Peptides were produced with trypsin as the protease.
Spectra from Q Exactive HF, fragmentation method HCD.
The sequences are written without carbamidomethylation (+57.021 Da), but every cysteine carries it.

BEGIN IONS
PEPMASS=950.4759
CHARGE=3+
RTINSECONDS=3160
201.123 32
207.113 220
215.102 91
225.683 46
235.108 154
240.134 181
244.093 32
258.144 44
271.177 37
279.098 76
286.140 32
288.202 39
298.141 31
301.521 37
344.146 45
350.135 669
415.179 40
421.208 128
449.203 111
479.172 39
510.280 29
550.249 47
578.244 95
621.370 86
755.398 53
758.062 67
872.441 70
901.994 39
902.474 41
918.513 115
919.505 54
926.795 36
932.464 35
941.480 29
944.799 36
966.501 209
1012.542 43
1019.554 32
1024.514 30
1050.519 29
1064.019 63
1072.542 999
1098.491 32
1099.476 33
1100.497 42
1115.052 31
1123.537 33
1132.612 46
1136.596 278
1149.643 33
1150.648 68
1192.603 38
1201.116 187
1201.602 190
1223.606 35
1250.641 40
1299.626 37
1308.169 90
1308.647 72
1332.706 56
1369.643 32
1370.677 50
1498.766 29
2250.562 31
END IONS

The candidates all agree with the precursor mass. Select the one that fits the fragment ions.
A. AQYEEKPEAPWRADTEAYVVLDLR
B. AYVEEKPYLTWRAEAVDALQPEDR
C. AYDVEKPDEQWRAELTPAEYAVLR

Best fit: C
b and y ions matched to peaks: 2 for A, 2 for B and 18 for C.

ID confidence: 99%
Peak identities: 1072.542 (y18^2) | 350.135 (b3) | 1136.596 (y19^2) | 207.113 (a2) | 966.501 (y16^2) | 1201.116 (y20^2) | 240.134 (EK-H2O internal) | 235.108 (b2) | 421.208 (a4) | 918.513 (y8) | 449.203 (b4) | 578.244 (b5) | 215.102 (DV internal) | 1308.169 (y22^2) | 621.370 (y5) | 279.098 (YD internal) | 872.441 (y22^3) | 1064.019 (y18-NH3^2) | 1332.706 (y12) | 550.249 (a5) | 344.146 (DVE internal) | 258.144 (EK internal) | 1250.641 (y21^2) | 288.202 (y2) | 901.994 (y15^2) | 1192.603 (y20-NH3^2) | 1299.626 (y22-NH3^2) | 271.177 (y2-NH3) | 926.795 (y23^3) | 944.799 (parent-NH3^3) | 1019.554 (y9) | 298.141 (PAE internal) | 1050.519 (b18^2) | 510.280 (y9^2)